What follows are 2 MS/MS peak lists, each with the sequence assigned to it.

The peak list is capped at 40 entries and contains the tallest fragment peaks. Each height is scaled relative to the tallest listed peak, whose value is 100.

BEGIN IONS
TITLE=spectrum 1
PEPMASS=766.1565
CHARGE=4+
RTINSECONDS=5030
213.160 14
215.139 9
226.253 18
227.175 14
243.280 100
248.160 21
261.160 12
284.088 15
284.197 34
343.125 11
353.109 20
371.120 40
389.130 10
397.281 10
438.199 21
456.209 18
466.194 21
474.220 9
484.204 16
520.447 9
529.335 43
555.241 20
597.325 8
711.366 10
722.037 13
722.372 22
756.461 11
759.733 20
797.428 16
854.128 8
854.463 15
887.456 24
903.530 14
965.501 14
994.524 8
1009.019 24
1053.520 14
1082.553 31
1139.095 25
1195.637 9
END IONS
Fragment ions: 248.160 = y2, 529.335 = y5, 756.461 = y7, 903.530 = y8, 887.456 = y15(2+), 965.501 = y17(2+), 1009.019 = y18(2+), 1082.553 = y19(2+), 722.037 = y19(3+), 1139.095 = y20(2+), 759.733 = y20(3+), 1195.637 = y21(2+), 797.428 = y21(3+), 854.128 = y23(3+), 389.130 = b4, 284.088 = b3-18, 371.120 = b4-18, 484.204 = b5-18, 555.241 = b6-18, 213.160 = VI internal, 215.139 = IT internal, 227.175 = IL internal, 261.160 = LF internal, 284.197 = IAV internal, 397.281 = IAVI internal, 722.372 = y19(3+) M+1, 854.463 = y23(3+) M+1
Candidate sequences:
1) EGDSIAVILFSGVHFYTGQHFNIPAITK, probable, 90%
Modifications: none
Molecular formula: C143H213N35O40
Monoisotopic mass: 3060.5709 Da
Mass error: +8.5 ppm
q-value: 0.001
Stretches of unproven order: E1-S4, A6-V7, G12-V13, H14-H20, N22-I23, P24-I26, T27-K28

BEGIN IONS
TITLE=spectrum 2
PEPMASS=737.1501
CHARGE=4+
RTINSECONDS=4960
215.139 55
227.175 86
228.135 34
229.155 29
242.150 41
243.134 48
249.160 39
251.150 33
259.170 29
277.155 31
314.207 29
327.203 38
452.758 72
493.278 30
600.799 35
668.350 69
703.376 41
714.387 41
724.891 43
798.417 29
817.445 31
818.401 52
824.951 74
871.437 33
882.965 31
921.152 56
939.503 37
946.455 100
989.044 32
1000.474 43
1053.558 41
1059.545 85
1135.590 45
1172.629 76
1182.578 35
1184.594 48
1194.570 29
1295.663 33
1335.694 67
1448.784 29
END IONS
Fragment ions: 703.376 = y6, 818.401 = y7, 946.455 = y8, 1059.545 = y9, 1172.629 = y10, 1335.694 = y11, 668.350 = y11(2+), 1448.784 = y12, 724.891 = y12(2+), 824.951 = y14(2+), 1053.558 = y18(2+), 921.152 = y23(3+), 1184.594 = b10, 215.139 = LE-28 internal, 227.175 = IL internal, 242.150 = LQ internal, 243.134 = LE internal, 249.160 = LY-28 internal, 251.150 = LH internal, 277.155 = LY internal, 314.207 = LSL internal, 493.278 = LELH internal
Candidate sequences:
1) AILELHYSQELSLLYLLQDDVDRAK, probable, 90%
Modifications: none
Molecular formula: C133H213N33O42
Monoisotopic mass: 2944.5546 Da
Mass error: +5.7 ppm
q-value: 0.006
Stretches of unproven order: A1-I2, L3-Y7, S8-E10, S12-L13, D20-K25

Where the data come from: The protease used was trypsin. Recorded with HCD fragmentation (instrument: Q Exactive HF).